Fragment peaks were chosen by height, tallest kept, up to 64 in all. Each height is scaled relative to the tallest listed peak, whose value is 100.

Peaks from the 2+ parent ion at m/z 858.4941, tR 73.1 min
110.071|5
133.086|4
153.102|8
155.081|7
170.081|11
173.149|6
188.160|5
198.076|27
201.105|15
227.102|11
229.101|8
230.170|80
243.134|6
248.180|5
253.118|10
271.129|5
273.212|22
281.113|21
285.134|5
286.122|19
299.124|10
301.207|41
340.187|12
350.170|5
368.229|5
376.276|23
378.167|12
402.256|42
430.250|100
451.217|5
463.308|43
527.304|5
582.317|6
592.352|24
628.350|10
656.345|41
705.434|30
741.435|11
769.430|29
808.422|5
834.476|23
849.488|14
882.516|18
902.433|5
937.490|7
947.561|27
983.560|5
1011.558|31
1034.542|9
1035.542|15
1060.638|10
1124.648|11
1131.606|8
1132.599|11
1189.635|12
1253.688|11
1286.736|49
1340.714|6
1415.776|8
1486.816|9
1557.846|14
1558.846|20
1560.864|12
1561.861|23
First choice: (+229.16)-AEPEILELESK(+229.16)
ID confidence: 99%
Mods: a TMT 6/10/11-plex tag on the N-terminus and a TMT 6/10/11-plex tag on K11 | Elemental formula: C71[13C]8H132N14[15N]2O25 | Monoisotopic mass: 1714.9759 Da | Error: -1.3 ppm | Intensity explained: 68% | Backbone bonds with an ion: 10 of 10 | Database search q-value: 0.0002 | Source protein: A-kinase anchor protein 12 (Akap12, Q9WTQ5) | Organism: Mus musculus | Measured neutral mass: 1714.974 Da | Stretches of unproven order: none
Peak assignments: 227.102: internal-EP; 230.170: tag ion; 243.134: internal-EI; 273.212: a1; 301.207: b1; 340.187: internal-PEI; 376.276: y1; 402.256: a2; 430.250: b2; 463.308: y2; 527.304: b3; 582.317: internal-PEILE; 592.352: y3; 628.350: a4; 656.345: b4; 705.434: y4; 741.435: a5; 769.430: b5; 834.476: y5; 849.488: p-18(2+); 882.516: b6; 947.561: y6; 983.560: a7; 1011.558: b7; 1060.638: y7; 1124.648: b8; 1253.688: b9; 1286.736: y9; 1340.714: b10; 1415.776: y10

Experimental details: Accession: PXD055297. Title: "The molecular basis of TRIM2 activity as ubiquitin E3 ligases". Organisms in this study: Homo sapiens and Mus musculus. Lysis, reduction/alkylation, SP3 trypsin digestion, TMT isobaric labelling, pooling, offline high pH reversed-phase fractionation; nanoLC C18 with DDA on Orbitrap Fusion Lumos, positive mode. Sample details: method: TMT isobaric labelling, high pH reversed-phase fractionation, nanoLC-MS/MS DDA; fraction: fraction 7. Digestion was done with trypsin. Fragmentation was carried out by HCD.